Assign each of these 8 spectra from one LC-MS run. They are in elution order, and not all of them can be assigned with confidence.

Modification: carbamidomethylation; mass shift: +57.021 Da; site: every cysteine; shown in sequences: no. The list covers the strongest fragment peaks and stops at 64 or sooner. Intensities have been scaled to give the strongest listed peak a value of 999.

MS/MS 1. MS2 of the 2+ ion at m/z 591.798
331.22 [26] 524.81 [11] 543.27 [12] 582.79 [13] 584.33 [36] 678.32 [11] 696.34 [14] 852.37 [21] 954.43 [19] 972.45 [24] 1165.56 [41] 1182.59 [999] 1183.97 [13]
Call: PLFESYDRR 90%
Matched peaks:
331.22 [26][y2] 524.81 [11][?] 543.27 [12][y8^2+] 582.79 [13][p-18^2+] 584.33 [36][?] 678.32 [11][?] 696.34 [14][y5] 852.37 [21][b7] 954.43 [19][y7-18] 972.45 [24][y7] 1165.56 [41][?] 1182.59 [999][p] 1183.97 [13][?]

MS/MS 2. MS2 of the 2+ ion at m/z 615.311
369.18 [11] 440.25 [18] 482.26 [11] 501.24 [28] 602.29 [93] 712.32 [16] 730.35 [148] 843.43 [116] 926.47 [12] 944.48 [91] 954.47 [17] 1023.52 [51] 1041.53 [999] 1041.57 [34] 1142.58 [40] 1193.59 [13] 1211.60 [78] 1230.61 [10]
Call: STPTLQTYYR 99%
Matched peaks:
369.18 [11][b4-18] 440.25 [18][internal-PTLQ] 482.26 [11][b5-18] 501.24 [28][y3] 602.29 [93][y4] 712.32 [16][?] 730.35 [148][y5] 843.43 [116][y6] 926.47 [12][y7-18] 944.48 [91][y7] 954.47 [17][?] 1023.52 [51][y8-18] 1041.53 [999][y8] 1041.57 [34][?] 1142.58 [40][y9] 1193.59 [13][?] 1211.60 [78][?] 1230.61 [10][?]

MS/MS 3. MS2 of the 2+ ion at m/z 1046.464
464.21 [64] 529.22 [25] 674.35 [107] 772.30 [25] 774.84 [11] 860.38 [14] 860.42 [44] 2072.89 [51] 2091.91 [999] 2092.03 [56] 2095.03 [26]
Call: NGEVEQDTGTGGSWPISSDR 90%
Matched peaks:
464.21 [64][y4] 529.22 [25][b5] 674.35 [107][y6] 772.30 [25][b7] 774.84 [11][?] 860.38 [14][?] 860.42 [44][y7] 2072.89 [51][?] 2091.91 [999][p] 2092.03 [56][?] 2095.03 [26][?]

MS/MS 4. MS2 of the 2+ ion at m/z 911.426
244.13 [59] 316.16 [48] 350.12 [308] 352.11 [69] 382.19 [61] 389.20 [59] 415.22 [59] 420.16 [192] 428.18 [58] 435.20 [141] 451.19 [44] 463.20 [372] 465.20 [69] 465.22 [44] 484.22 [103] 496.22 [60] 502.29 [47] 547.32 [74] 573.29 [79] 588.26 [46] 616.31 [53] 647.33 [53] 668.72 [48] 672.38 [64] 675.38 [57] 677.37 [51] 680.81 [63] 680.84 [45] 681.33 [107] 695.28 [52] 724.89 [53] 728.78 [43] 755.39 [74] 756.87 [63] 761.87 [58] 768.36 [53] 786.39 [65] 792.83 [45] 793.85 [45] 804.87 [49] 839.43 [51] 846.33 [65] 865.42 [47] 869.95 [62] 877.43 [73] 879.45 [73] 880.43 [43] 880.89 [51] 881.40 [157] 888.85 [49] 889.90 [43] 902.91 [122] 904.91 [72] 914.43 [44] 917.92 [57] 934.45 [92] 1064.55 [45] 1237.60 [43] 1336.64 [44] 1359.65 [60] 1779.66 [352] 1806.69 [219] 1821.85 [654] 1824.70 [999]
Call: AMM[Oxidation]IPSDQEQQFGPVK 70% or AM[Oxidation]MIPSDQEQQFGPVK 20%
Matched peaks for the leading candidate:
244.13 [59][?] 316.16 [48][?] 350.12 [308][b3] 352.11 [69][?] 382.19 [61][?] 389.20 [59][?] 415.22 [59][?] 420.16 [192][?] 428.18 [58][?] 435.20 [141][a4] 451.19 [44][?] 463.20 [372][b4] 465.20 [69][?] 465.22 [44][?] 484.22 [103][?] 496.22 [60][?] 502.29 [47][?] 547.32 [74][y5] 573.29 [79][?] 588.26 [46][?] 616.31 [53][?] 647.33 [53][?] 668.72 [48][?] 672.38 [64][?] 675.38 [57][y6] 677.37 [51][?] 680.81 [63][?] 680.84 [45][?] 681.33 [107][?] 695.28 [52][?] 724.89 [53][?] 728.78 [43][?] 755.39 [74][?] 756.87 [63][?] 761.87 [58][?] 768.36 [53][?] 786.39 [65][?] 792.83 [45][?] 793.85 [45][?] 804.87 [49][?] 839.43 [51][?] 846.33 [65][?] 865.42 [47][?] 869.95 [62][?] 877.43 [73][?] 879.45 [73][?] 880.43 [43][?] 880.89 [51][?] 881.40 [157][?] 888.85 [49][?] 889.90 [43][?] 902.91 [122][p-17^2+] 904.91 [72][?] 914.43 [44][?] 917.92 [57][?] 934.45 [92][?] 1064.55 [45][?] 1237.60 [43][?] 1336.64 [44][?] 1359.65 [60][y12] 1779.66 [352][?] 1806.69 [219][?] 1821.85 [654][p] 1824.70 [999][?]

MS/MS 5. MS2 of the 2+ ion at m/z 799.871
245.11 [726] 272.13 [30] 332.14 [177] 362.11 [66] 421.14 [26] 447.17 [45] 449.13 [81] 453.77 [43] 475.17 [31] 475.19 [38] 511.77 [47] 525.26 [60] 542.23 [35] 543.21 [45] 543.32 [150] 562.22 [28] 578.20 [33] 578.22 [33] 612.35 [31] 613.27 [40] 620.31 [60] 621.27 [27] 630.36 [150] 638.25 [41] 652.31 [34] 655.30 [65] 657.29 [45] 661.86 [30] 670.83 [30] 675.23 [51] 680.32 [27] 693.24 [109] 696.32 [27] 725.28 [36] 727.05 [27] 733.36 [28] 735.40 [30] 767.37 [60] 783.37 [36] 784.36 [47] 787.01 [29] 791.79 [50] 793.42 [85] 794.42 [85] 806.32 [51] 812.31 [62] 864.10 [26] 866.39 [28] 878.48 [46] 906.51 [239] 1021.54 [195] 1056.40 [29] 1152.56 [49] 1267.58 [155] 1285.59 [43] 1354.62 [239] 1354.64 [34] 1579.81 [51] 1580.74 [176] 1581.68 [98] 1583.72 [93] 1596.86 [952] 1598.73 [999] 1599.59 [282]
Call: RTVSVSYIDMDSPE 99%
Matched peaks:
245.11 [726][y2] 272.13 [30][?] 332.14 [177][y3] 362.11 [66][?] 421.14 [26][?] 447.17 [45][y4] 449.13 [81][internal-DMDS] 453.77 [43][?] 475.17 [31][?] 475.19 [38][?] 511.77 [47][?] 525.26 [60][?] 542.23 [35][?] 543.21 [45][?] 543.32 [150][b5] 562.22 [28][?] 578.20 [33][?] 578.22 [33][y5] 612.35 [31][b6-18] 613.27 [40][?] 620.31 [60][?] 621.27 [27][?] 630.36 [150][b6] 638.25 [41][?] 652.31 [34][?] 655.30 [65][?] 657.29 [45][?] 661.86 [30][?] 670.83 [30][?] 675.23 [51][y6-18] 680.32 [27][?] 693.24 [109][y6] 696.32 [27][?] 725.28 [36][?] 727.05 [27][?] 733.36 [28][?] 735.40 [30][?] 767.37 [60][?] 783.37 [36][?] 784.36 [47][?] 787.01 [29][?] 791.79 [50][?] 793.42 [85][b7] 794.42 [85][b7 M+1] 806.32 [51][y7] 812.31 [62][?] 864.10 [26][?] 866.39 [28][?] 878.48 [46][?] 906.51 [239][b8] 1021.54 [195][b9] 1056.40 [29][y9] 1152.56 [49][b10] 1267.58 [155][b11] 1285.59 [43][?] 1354.62 [239][?] 1354.64 [34][b12] 1579.81 [51][?] 1580.74 [176][?] 1581.68 [98][?] 1583.72 [93][?] 1596.86 [952][?] 1598.73 [999][p] 1599.59 [282][?]

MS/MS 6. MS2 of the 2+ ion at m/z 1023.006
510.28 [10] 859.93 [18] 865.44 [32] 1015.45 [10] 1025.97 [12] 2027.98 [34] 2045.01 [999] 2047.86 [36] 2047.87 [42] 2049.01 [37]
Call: NNVTVTVHPAVGDFDGFQK 60%
Matched peaks:
510.28 [10][?] 859.93 [18][?] 865.44 [32][b8] 1015.45 [10][?] 1025.97 [12][?] 2027.98 [34][?] 2045.01 [999][p] 2047.86 [36][?] 2047.87 [42][?] 2049.01 [37][?]

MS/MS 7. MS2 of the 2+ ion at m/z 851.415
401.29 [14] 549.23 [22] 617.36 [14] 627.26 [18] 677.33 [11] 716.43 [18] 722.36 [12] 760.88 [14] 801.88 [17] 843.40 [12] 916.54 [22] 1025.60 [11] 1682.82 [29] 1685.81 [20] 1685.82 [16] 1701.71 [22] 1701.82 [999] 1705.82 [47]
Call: VCEEHMTVVTDLLR 90%
Matched peaks:
401.29 [14][y3] 549.23 [22][?] 617.36 [14][y5] 627.26 [18][?] 677.33 [11][?] 716.43 [18][y6] 722.36 [12][?] 760.88 [14][?] 801.88 [17][y13^2+] 843.40 [12][?] 916.54 [22][y8] 1025.60 [11][?] 1682.82 [29][?] 1685.81 [20][?] 1685.82 [16][?] 1701.71 [22][?] 1701.82 [999][p] 1705.82 [47][?]

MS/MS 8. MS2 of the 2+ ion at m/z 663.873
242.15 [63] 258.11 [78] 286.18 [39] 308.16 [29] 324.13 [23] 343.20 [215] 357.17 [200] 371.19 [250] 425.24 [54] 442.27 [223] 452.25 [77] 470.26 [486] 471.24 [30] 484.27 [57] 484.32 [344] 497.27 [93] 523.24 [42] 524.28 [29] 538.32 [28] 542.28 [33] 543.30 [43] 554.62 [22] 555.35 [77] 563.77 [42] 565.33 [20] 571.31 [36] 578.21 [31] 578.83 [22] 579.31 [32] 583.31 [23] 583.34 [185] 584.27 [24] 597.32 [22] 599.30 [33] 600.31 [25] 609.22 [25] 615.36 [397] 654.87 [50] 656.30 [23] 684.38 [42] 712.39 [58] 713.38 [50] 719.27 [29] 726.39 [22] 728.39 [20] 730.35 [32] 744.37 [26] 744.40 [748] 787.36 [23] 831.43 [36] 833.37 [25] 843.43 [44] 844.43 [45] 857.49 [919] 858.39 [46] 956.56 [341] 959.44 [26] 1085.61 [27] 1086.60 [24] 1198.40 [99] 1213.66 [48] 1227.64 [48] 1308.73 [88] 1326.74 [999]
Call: LGAEVLEMPVIR 99%
Matched peaks:
242.15 [63][b3] 258.11 [78][internal-GAE] 286.18 [39][?] 308.16 [29][?] 324.13 [23][?] 343.20 [215][?] 357.17 [200][internal-GAEV] 371.19 [250][b4] 425.24 [54][?] 442.27 [223][a5] 452.25 [77][b5-18] 470.26 [486][b5] 471.24 [30][internal-EVLE] 484.27 [57][?] 484.32 [344][y4] 497.27 [93][?] 523.24 [42][?] 524.28 [29][?] 538.32 [28][?] 542.28 [33][?] 543.30 [43][y9^2+] 554.62 [22][?] 555.35 [77][a6] 563.77 [42][?] 565.33 [20][b6-18] 571.31 [36][?] 578.21 [31][?] 578.83 [22][y10^2+] 579.31 [32][?] 583.31 [23][?] 583.34 [185][b6] 584.27 [24][?] 597.32 [22][?] 599.30 [33][?] 600.31 [25][?] 609.22 [25][?] 615.36 [397][y5] 654.87 [50][p-18^2+] 656.30 [23][?] 684.38 [42][?] 712.39 [58][b7] 713.38 [50][?] 719.27 [29][?] 726.39 [22][y6-18] 728.39 [20][?] 730.35 [32][?] 744.37 [26][?] 744.40 [748][y6] 787.36 [23][?] 831.43 [36][?] 833.37 [25][?] 843.43 [44][b8] 844.43 [45][b8 M+1] 857.49 [919][y7] 858.39 [46][?] 956.56 [341][y8] 959.44 [26][?] 1085.61 [27][y9] 1086.60 [24][?] 1198.40 [99][?] 1213.66 [48][y11] 1227.64 [48][?] 1308.73 [88][?] 1326.74 [999][p]

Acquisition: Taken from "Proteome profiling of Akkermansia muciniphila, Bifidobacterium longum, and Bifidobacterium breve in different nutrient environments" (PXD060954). organism=Akkermansia muciniphila ATCC BAA-835. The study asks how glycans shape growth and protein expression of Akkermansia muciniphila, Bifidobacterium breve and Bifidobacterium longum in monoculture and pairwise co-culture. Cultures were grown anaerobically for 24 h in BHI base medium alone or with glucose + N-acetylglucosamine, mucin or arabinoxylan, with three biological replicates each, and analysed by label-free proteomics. Experimental condition: strain: ATCC BAA-835; treatment: monoculture; medium: BHI base medium; material: cell pellet; time: 24 h. Proteins were digested with trypsin. Recorded on timsTOF Pro.